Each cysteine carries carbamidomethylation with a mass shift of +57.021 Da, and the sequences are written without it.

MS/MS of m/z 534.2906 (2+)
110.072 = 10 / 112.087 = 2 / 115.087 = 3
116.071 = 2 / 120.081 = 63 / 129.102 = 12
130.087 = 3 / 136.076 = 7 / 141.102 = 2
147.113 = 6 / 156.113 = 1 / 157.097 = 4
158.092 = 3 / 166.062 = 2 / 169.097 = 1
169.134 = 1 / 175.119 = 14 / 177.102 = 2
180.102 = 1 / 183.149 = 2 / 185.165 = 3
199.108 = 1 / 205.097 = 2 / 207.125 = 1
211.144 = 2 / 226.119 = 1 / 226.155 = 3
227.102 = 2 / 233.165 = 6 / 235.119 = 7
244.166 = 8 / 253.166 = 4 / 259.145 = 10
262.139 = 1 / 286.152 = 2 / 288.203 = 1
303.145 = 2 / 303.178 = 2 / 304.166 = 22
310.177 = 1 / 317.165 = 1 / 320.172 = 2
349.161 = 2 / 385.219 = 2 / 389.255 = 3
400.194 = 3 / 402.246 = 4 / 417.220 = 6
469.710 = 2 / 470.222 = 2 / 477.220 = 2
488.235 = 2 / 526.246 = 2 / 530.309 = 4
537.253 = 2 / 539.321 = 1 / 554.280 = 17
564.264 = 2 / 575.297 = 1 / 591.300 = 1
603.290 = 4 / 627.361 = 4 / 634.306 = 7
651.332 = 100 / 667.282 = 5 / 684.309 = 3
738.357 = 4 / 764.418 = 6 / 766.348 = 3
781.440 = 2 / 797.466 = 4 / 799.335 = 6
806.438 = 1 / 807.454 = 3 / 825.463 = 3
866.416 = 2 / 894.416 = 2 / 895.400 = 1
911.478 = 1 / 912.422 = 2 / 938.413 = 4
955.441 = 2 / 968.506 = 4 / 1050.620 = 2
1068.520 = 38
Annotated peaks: 175.119: y1 +R, 303.178: y2 +Q, 417.220: y3 +N, 554.280: y4 +H, 651.332: y5 +P, 764.418: y6 +I, 911.478: y7 +F, 968.506: y8 +G, 157.097: b2 +VG, 304.166: b3 +F, 158.092: y1-NH3, 400.194: y3-NH3, 537.253: y4-NH3, 634.306: y5-NH3, 286.152: b3-H2O, 129.102: a2, 177.102: internal GF-CO, 183.149: internal IP-CO, 205.097: internal GF, 207.125: internal PH-CO, 211.144: internal IP, 235.119: internal PH, 349.161: internal PHN, 477.220: internal PHNQ, 110.072: Imm-H, 112.087: Imm-R-NH3, 120.081: Imm-F
ID: VGFIPHNQR
Probability correct: 99%
Other possibilities: none close
Modified residues: none | Formula: C48H74N16O12 | Monoisotopic mass: 1066.5672 Da | Backbone bonds with an ion: 8 of 8 | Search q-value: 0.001 | Neutral mass: 1066.567 Da

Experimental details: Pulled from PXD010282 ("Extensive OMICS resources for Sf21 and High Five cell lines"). Species in the dataset: Spodoptera frugiperda and Trichoplusia ni. Recorded for this sample: strain: Sf21; material: cells; extract: tryptic peptides, high pH reversed-phase prefractionated; method: MaxQuant Andromeda peak list, HCD FTMS. Proteolytic enzyme: trypsin. Multiply charged fragments may be listed at their singly charged m/z, since the data were charge-deconvoluted.